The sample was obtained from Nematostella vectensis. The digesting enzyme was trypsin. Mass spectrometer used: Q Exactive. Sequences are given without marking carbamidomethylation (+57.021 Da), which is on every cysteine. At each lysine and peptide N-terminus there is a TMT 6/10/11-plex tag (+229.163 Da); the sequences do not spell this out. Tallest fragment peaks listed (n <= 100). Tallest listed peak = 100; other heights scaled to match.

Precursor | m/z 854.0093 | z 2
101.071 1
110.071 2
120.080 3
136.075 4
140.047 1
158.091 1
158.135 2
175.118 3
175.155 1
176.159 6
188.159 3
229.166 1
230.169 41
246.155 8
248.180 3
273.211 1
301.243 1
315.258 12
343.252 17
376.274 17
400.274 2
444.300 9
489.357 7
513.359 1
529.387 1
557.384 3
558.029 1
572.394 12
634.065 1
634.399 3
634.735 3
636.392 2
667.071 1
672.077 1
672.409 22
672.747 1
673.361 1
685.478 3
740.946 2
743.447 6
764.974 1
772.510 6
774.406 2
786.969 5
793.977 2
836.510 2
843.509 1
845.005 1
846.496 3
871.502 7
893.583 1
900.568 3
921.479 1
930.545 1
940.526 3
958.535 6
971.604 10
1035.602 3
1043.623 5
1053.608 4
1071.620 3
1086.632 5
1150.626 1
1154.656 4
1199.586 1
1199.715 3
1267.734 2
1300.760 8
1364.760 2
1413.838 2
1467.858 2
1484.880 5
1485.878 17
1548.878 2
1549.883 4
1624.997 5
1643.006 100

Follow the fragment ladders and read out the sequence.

With m/z 854.0093 and charge 2+, the precursor has a neutral mass of 1706.004 Da.

With water plus a proton (19.018) as the starting point, the y ladder from the C-terminus reads:
y1 376.274: +357.256 = K(+229.16)
y2 489.357: +113.083 = L/I
y3 636.392: +147.035 = M(+15.99)
y5 836.510: +200.118 = a gap (could be L/I + S, or T + V, in either order)
y7 1035.602: +199.092 = a gap (could be A + Q, in either order)
y8 1150.626: +115.024 = D
y10 1364.760: +214.134 = a gap (could be L/I + T, in either order)
From the last y ion to the whole peptide (MH+): 342.25 = L/I with the terminal +229.16

b series read N-terminus first; origin at a proton (1.007):
b1 343.252: +342.245 = L/I with the terminal +229.16
b2 444.300: +101.048 = T
b3 557.384: +113.084 = L/I
b4 672.409: +115.025 = D
b5 743.447: +71.038 = A
b6 871.502: +128.055 = Q
b7 958.535: +87.033 = S
b8 1071.620: +113.085 = L/I
Beyond the last b ion, up to the whole peptide (MH+, less water): 617.38 = a gap (residues unknown)

Match: ITLDAQSIM(+15.99)LK, calculated mass 1706.005 Da. The steps do not tell L from I, so the letters chosen there are not shown by the ladders.

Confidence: 99%
Peak identities: Imm-Q at 101.07 | whole tag at 230.17 | a1 at 315.26 | b1 at 343.25 | y1 at 376.27 | b2 at 444.30 | y2 at 489.36 | a3 at 529.39 | b3 at 557.38 | y3-CH4SO at 572.39 | y3 at 636.39 | b4 at 672.41 | y4-CH4SO at 685.48 | b5 at 743.45 | y5-CH4SO at 772.51 | y5 at 836.51 | a6 at 843.51 | parent-H2O^2 at 845.01 | b6 at 871.50 | y6-CH4SO at 900.57 | a7 at 930.55 | b7-H2O at 940.53 | b7 at 958.54 | y7-CH4SO at 971.60 | y7 at 1035.60 | a8 at 1043.62 | b8-H2O at 1053.61 | b8 at 1071.62 | y8-CH4SO at 1086.63 | y8 at 1150.63 | b9-CH4SO at 1154.66 | y9-CH4SO at 1199.72 | b10-CH4SO at 1267.73 | y10-CH4SO at 1300.76 | y10 at 1364.76